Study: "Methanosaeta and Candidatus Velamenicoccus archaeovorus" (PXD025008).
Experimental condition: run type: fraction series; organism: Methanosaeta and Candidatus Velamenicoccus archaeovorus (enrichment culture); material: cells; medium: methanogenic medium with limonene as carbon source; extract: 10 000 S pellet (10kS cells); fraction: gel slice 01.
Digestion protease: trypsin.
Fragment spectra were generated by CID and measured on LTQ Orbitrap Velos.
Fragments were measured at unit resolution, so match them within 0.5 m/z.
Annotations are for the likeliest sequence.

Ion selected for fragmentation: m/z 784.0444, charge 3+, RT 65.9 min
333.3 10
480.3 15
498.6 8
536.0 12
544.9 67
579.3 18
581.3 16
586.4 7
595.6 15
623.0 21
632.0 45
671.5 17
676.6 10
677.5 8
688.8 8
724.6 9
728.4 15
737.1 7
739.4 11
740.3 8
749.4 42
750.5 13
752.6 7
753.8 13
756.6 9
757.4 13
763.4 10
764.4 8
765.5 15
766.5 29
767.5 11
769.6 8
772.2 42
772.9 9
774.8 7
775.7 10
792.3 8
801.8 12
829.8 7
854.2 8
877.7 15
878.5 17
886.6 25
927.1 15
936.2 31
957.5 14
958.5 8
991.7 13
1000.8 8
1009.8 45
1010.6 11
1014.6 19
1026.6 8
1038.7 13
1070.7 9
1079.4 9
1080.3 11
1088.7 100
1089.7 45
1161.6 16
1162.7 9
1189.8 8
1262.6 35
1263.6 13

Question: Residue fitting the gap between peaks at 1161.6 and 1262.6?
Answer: Taking the difference yields 101.0, in agreement with threonine (T), residue mass 101.0.

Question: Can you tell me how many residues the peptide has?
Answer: Residue count: 22.

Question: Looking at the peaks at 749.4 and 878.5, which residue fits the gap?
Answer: The observed gap, 129.1, agrees with the residue mass of glutamate (E), 129.0.

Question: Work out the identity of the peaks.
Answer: 333.3 [y(3) +GTR] | 480.3 [y(4) +M[+15.9949]] | 579.3 [y(5) +V] | 749.4 [y(7) +GL] | 878.5 [y(8) +E] | 991.7 [y(9) +L] | 1088.7 [y(10) +P] | 544.9 [y(10)(2+)] | 1189.8 [y(11) +T] | 595.6 [y(11)(2+)] | 739.4 [b(7)] | 957.5 [b(9) +SM] | 1161.6 [b(11) +GF] | 581.3 [b(11)(2+)] | 1262.6 [b(12) +T] | 632.0 [b(12)(2+)] | 737.1 [b(14)(2+) +PL] | 801.8 [b(15)(2+) +E] | 829.8 [b(16)(2+) +G] | 886.6 [b(17)(2+) +L] | 936.2 [b(18)(2+) +V] | 1009.8 [b(19)(2+) +M[+15.9949]] | 1070.7 [y(10)-H2O] | 586.4 [y(11)-H2O(2+)] | 623.0 [b(12)-H2O(2+)] | 671.5 [b(13)-H2O(2+)] | 877.7 [b(17)-H2O(2+)] | 927.1 [b(18)-H2O(2+)] | 1000.8 [b(19)-H2O(2+)] | 1014.6 [b(10) or y(19)(2+)] | 750.5 [y(7)+i] | 958.5 [b(9)+i] | 1089.7 [y(10)+i] | 1162.7 [b(11)+i] | 1263.6 [b(12)+i]

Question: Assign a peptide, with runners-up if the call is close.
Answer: HGQSIDTSMGFTPLEGLVM[+15.9949]GTR 0.99

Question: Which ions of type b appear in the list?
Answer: b7, b9, b11, b12, b14, b15, b16, b17, b18 and b19.

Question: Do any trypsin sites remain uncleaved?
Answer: The peptide contains none.

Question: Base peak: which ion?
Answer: Identity of m/z 1088.7: y(10) - the last 10 residues (PLEGLVMGTR), charge 1+.

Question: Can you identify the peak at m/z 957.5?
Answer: The m/z 957.5 peak is b(9), meaning the first 9 residues (HGQSIDTSM), charge 1+.